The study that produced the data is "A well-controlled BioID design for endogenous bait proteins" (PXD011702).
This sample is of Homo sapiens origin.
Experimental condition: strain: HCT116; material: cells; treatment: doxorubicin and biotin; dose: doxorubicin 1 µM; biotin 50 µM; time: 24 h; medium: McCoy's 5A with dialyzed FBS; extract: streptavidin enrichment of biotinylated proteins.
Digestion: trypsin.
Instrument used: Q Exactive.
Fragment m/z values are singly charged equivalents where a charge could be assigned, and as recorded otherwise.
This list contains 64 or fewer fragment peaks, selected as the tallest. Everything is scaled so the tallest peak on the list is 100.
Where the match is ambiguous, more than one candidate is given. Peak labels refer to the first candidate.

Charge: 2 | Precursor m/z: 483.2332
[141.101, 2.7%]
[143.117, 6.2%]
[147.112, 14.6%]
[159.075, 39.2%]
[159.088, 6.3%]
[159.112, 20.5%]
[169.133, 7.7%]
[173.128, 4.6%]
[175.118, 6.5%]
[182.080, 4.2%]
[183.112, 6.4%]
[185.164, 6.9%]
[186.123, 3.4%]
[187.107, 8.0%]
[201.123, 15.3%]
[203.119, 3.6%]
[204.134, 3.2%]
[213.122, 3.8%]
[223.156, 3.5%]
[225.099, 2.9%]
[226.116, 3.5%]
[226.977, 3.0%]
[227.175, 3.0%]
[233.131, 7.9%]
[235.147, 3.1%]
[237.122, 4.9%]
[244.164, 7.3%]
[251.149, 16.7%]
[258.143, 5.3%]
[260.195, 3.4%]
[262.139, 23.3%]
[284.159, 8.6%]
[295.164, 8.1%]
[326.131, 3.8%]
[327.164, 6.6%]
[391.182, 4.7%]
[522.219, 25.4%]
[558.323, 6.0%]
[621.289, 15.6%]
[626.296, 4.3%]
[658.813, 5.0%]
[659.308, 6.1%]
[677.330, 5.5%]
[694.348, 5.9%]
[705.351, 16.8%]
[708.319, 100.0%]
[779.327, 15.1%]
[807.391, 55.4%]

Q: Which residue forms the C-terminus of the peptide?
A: Lysine, i.e. K.

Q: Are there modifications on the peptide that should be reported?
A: No, none.

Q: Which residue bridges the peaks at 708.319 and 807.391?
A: Between the peaks lies a gap of 99.072, matching valine (V), for which the residue mass is 99.068.

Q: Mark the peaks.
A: 147.112 (y1 +K) | 262.139 (y2 +D) | 391.182 (y3 +E) | 522.219 (y4 +M) | 621.289 (y5 +V) | 708.319 (y6 +S) | 807.391 (y7 +V) | 159.075 (b2 +SA) | 258.143 (b3 +V) | 327.164 (b4-H2O) | 159.112 (internal VS-CO) | 187.107 (internal VS)

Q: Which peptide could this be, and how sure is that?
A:
#1 SAVSVMEDK, confident, 99%